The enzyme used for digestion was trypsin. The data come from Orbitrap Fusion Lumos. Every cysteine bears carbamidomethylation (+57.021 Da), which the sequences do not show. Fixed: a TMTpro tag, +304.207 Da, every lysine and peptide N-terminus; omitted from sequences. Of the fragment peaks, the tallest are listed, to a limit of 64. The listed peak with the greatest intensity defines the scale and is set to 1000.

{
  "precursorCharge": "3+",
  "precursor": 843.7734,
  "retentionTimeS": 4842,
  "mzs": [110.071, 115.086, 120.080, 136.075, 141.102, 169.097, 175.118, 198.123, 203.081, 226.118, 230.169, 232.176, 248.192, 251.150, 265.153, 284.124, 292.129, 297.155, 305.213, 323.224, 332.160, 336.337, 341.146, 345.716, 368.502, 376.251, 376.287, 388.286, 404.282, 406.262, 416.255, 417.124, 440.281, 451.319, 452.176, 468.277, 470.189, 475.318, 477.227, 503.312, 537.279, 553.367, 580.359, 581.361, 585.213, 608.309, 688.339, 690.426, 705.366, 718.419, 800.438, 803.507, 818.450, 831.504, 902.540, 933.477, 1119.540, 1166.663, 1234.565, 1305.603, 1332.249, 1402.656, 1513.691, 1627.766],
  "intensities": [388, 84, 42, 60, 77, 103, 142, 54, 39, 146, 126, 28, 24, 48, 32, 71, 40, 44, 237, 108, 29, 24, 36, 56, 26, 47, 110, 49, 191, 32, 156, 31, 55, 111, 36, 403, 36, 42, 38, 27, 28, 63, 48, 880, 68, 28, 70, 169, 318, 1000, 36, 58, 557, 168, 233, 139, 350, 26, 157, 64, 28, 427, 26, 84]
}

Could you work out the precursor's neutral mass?
A neutral mass of 2528.298 Da follows from (m/z − 1.00728) × 3.

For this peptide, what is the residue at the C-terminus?
Residue: arginine (R).

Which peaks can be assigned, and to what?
[(175.118, "y1"), (537.279, "y4"), (608.309, "y5"), (705.366, "y6"), (818.450, "y7"), (933.477, "y8"), (1119.540, "y10"), (1234.565, "y11"), (1305.603, "y12"), (1402.656, "y13"), (1627.766, "y15"), (468.277, "b1"), (581.361, "b2"), (718.419, "b3"), (831.504, "b4"), (416.255, "b4(2+)"), (902.540, "b5"), (688.339, "y6-NH3"), (1513.691, "y14-NH3"), (440.281, "a1"), (553.367, "a2"), (690.426, "a3"), (803.507, "a4"), (141.102, "internal-AP-CO"), (169.097, "internal-AP"), (198.123, "internal-PQ-CO"), (226.118, "internal-PQ"), (251.150, "internal-LH"), (284.124, "internal-PAD"), (292.129, "internal-YQ"), (297.155, "internal-APQ"), (332.160, "internal-PAY"), (341.146, "internal-PADG"), (417.124, "internal-DGED"), (470.189, "internal-PADGE"), (585.213, "internal-PADGED"), (110.071, "imm(H)"), (136.075, "imm(Y)"), (305.213, "whole tag")]

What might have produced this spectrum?
YLHLAPQPADGEDLPAYQAR, probability 99%